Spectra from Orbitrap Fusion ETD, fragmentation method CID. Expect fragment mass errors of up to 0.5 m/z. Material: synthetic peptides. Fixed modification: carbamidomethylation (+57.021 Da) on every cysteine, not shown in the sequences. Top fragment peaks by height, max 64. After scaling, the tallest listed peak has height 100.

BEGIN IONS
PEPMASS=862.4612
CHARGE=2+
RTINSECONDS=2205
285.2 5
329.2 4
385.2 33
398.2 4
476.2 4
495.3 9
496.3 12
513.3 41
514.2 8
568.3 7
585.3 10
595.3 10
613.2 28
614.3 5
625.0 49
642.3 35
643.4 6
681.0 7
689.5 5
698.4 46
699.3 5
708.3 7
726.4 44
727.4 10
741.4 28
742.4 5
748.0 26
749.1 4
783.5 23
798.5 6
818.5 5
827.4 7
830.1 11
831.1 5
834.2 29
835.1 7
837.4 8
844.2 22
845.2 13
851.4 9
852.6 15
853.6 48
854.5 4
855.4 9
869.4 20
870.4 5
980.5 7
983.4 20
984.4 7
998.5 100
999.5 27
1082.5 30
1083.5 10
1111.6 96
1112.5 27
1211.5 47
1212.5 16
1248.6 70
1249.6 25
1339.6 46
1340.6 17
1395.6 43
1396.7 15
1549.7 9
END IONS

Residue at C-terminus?
Arginine, written R.

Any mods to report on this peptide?
No modifications to list.

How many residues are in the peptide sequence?
Residue count: 15.

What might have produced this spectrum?
SAAVFHLEQVEQPLR [0.99]

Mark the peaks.
385.2,y3
513.3,y4
642.3,y5
741.4,y6
869.4,y7
998.5,y8
1111.6,y9
1248.6,y10
625.0,y10²⁺
1395.6,y11
698.4,y11²⁺
748.0,y12²⁺
783.5,y13²⁺
329.2,b4
476.2,b5
613.2,b6
726.4,b7
855.4,b8
983.4,b9
1082.5,b10
1211.5,b11
1339.6,b12
1549.7,b14
495.3,y4-H2O
496.3,y4-NH3
851.4,y7-H2O
980.5,y8-H2O
595.3,b6-H2O
708.3,b7-H2O
837.4,b8-H2O
585.3,a6
827.4,a8
853.6,prec-H2O²⁺
514.2,y4 M+1
614.3,b6 M+1
643.4,y5 M+1
727.4,b7 M+1
742.4,y6 M+1
870.4,y7 M+1
984.4,b9 M+1
999.5,y8 M+1
1083.5,b10 M+1
1112.5,y9 M+1
1212.5,b11 M+1
1249.6,y10 M+1
1340.6,b12 M+1
1396.7,y11 M+1

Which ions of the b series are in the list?
b4, b5, b6, b7, b8, b9, b10, b11, b12 and b14.

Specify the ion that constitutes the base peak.
For m/z 998.5, the assignment is y8: the last 8 residues (EQVEQPLR), charge 1+.